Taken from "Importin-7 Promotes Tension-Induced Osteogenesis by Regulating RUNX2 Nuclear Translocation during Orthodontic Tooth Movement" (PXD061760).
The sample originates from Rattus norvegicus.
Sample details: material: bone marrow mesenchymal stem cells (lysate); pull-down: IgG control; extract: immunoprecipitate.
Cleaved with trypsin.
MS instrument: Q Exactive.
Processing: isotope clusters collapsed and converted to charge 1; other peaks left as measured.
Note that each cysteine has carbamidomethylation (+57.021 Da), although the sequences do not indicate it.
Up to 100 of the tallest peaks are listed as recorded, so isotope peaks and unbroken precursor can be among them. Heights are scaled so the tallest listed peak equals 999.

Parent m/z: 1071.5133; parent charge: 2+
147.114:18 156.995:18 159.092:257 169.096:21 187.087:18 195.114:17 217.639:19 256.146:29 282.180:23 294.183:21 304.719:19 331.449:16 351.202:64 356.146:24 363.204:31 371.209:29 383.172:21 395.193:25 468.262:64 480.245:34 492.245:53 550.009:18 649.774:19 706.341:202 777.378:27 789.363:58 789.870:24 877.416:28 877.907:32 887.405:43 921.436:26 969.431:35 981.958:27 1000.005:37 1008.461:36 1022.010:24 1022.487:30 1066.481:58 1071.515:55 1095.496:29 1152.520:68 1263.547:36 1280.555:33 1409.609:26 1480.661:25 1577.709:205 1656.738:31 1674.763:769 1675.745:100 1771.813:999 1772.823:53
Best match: IAWPPPAEQGSSGSAPEEGFK
Chance of being right: 99%
Modifications: none; Monoisotopic mass: 2141.0065 Da; Cleavages seen: 15 of 20; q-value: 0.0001; Source protein: LIM domain and actin-binding protein 1 (Lima1, F1LR10); Location: 529-549; Protein's organism: Rattus norvegicus; Order not shown by the fragments: I1-W3, E8-Q9, G13-S14, P16-E17
Assigned peaks: 147.11 (y1), 159.09 (Imm-W), 169.10 (internal PA), 195.11 (internal PP), 294.18 (y2), 351.20 (y3), 356.15 (internal PEE), 363.20 (internal PPPA), 371.21 (b3), 395.19 (internal PPAE), 468.26 (b4), 480.25 (y4), 492.25 (internal PPPAE), 706.34 (y6), 777.38 (y7), 789.36 (y16++), 789.87 (y16++ isotope), 877.42 (y18-H2O++), 877.91 (y18-NH3++), 921.44 (y9), 1008.46 (y10), 1071.52 (parent++), 1095.50 (y11), 1152.52 (y12), 1263.55 (y13-NH3), 1409.61 (y14), 1480.66 (y15), 1577.71 (y16), 1656.74 (y17-H2O), 1674.76 (y17), 1771.81 (y18), 1772.82 (y18 isotope)